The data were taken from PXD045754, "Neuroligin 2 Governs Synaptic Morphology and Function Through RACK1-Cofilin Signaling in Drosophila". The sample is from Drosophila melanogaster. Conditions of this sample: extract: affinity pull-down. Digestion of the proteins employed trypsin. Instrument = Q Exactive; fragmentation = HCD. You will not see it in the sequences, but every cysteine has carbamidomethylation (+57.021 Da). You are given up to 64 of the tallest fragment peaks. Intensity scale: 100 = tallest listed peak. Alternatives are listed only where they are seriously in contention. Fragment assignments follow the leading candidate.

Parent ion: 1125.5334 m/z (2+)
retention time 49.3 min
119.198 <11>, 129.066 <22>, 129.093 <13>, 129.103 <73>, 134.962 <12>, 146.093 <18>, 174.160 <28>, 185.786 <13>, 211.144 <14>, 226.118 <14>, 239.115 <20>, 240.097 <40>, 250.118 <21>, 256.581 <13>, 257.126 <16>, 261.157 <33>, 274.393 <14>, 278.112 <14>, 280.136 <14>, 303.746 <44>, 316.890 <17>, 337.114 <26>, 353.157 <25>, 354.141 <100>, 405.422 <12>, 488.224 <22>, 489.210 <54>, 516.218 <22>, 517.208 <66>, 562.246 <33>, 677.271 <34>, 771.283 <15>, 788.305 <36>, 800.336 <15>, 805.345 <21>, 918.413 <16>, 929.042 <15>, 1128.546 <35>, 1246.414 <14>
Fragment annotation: 354.141 [b3-NH3], 129.103 [y1-H2O], 517.208 [b4-NH3], 240.097 [b2-NH3], 788.305 [y7-NH3], 1128.546 [y10], 677.271 [y6], 261.157 [y2], 562.246 [y5], 353.157 [b3-H2O], 516.218 [b4-H2O], 250.118 [internal NY-CO], 805.345 [y7], 239.115 [b2-H2O], 918.413 [y8], 257.126 [b2], 278.112 [internal NY], 211.144 [internal PL]
Call: QQNYVSDISSPLIQDEGDNK
Confidence in the match: high
Mods: none
Precursor mass error: +3.3 ppm
Residues whose order the peaks leave open: N3-S10, P11-L12, E16-D18, N19-K20